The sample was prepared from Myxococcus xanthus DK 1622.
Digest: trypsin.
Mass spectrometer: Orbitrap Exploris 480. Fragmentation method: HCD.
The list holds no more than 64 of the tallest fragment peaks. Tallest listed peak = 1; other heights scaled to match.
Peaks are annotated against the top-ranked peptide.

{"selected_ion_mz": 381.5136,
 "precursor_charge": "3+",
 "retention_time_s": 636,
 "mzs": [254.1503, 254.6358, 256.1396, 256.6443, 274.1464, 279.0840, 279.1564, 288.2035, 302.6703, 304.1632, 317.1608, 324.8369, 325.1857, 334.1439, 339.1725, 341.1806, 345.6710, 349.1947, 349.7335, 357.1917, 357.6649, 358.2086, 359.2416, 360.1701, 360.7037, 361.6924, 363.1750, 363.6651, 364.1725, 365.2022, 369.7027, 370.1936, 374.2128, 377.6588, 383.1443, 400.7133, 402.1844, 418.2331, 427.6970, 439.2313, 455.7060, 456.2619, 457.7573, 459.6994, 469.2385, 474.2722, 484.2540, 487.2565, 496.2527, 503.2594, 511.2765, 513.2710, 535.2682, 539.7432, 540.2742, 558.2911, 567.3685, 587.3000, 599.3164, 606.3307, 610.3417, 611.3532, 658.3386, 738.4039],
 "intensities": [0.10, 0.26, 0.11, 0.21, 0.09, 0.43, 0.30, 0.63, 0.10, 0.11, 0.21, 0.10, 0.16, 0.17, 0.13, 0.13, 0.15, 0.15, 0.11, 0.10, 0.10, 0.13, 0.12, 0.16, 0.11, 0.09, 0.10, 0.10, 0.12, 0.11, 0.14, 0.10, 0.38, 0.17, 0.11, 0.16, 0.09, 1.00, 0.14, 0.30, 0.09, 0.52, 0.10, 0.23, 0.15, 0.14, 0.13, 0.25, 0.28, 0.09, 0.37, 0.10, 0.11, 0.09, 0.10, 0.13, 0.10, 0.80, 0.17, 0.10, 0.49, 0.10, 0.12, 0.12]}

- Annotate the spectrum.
    374.2128 y4
  511.2765 y5 +H
  256.1396 y5^2
  610.3417 y6 +V
  738.4039 y7 +Q
  369.7027 y7^2
  418.2331 y8^2 +P
  279.1564 y8^3
  357.1917 y4-17
  325.1857 PQV internal

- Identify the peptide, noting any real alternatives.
  C[+57.0215]M[+15.9949]PQVHGAAR
P(correct): 0.90